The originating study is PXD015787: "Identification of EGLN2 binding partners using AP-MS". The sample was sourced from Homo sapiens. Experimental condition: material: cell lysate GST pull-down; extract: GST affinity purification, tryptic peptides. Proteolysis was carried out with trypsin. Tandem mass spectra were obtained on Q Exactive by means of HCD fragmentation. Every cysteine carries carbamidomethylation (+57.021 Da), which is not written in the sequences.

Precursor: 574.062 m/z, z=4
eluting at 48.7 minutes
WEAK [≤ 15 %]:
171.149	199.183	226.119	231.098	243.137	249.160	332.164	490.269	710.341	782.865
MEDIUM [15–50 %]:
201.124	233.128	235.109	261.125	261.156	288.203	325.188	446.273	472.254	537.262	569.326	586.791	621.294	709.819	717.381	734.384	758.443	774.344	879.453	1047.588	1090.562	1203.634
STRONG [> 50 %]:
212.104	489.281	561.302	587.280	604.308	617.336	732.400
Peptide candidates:
- FKLDLDFPNLPYLLDGK(+43.01)NK (weak)
Precursor neutral mass: 2292.219 Da
Explained peaks: 261.156 = y(2); 325.188 = int PNL; 472.254 = y(12)+++; 489.281 = y(4); 537.262 = b(9)-NH3++; 587.280 = y(5)-NH3; 604.308 = y(5); 717.381 = y(6); 732.400 = b(6); 879.453 = b(7); 1090.562 = b(9); 1203.634 = b(10)